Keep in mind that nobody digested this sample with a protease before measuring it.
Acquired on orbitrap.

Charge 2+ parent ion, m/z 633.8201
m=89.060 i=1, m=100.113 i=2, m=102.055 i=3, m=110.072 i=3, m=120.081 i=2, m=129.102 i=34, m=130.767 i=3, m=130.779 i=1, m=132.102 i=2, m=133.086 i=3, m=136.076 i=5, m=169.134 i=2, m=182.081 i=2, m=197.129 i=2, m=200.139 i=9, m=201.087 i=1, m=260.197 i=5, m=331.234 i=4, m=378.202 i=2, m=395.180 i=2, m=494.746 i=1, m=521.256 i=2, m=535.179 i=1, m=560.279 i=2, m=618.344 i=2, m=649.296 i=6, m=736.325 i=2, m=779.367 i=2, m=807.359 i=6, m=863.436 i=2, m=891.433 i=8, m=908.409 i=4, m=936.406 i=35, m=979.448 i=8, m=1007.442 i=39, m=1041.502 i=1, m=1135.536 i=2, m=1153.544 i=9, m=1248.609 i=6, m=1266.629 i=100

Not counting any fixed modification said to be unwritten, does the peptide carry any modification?
No, there is none to report.

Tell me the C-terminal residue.
Leucine or isoleucine, i.e. L/I.

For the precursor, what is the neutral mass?
From (m/z − 1.00728) × 2 we get 1265.626 Da.

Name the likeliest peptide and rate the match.
REFTDSAEAKL
Est. probability: 99%

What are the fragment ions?
1266.629 = parent; 1007.442 = b9; 936.406 = b8; 979.448 = a9; 649.296 = b5; 807.359 = b7; 260.197 = y2; 331.234 = y3; 908.409 = a8; 102.055 = Imm-E; 120.081 = Imm-F; 736.325 = b6; 132.102 = y1; 395.180 = b7-H2O++; 779.367 = a7; 618.344 = y6; 1135.536 = b10

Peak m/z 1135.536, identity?
The annotation at m/z 1135.536 is b10, which stands for the first 10 residues (REFTDSAEAK), charge 1+.